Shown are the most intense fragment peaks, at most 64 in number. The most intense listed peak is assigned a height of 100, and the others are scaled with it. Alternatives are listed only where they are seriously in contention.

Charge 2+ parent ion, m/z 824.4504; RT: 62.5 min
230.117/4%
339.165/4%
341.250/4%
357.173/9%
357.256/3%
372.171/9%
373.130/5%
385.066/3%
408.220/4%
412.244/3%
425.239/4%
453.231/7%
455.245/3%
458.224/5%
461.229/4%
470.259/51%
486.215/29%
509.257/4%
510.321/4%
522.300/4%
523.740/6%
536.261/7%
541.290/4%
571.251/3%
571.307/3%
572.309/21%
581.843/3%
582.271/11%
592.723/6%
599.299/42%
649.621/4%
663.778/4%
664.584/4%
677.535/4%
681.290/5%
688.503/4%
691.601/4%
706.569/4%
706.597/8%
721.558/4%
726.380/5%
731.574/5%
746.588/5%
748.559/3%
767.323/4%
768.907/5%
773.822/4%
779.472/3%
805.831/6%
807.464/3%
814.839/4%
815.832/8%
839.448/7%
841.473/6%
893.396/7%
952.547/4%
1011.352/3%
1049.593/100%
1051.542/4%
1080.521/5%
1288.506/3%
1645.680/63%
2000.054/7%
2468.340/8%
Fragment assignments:
int ENL-H2O 339.165
int ENL 357.173
b3 372.171
y4-NH3 453.231
a4 458.224
y4 470.259
b4 486.215
a5 571.307
y10^2 581.843
b5-NH3 582.271
b5 599.299
y6 726.380
y7 839.448
y8 952.547
y9 1049.593
Assignment: LEENLPILQQPPEK
Chance of being right: 99%
Chemical formula: C74H122N18O24
Precursor mass error: -1.0 ppm
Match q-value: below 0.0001
Protein match: Perilipin (PLIN3, Q3SX32)
Protein positions: 103-116
Measured neutral mass: 1646.886 Da
Residues the ladder does not order: L1-E3, P11-K14

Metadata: Origin (species): Bos taurus. Proteolysis: trypsin. Recorded on timsTOF.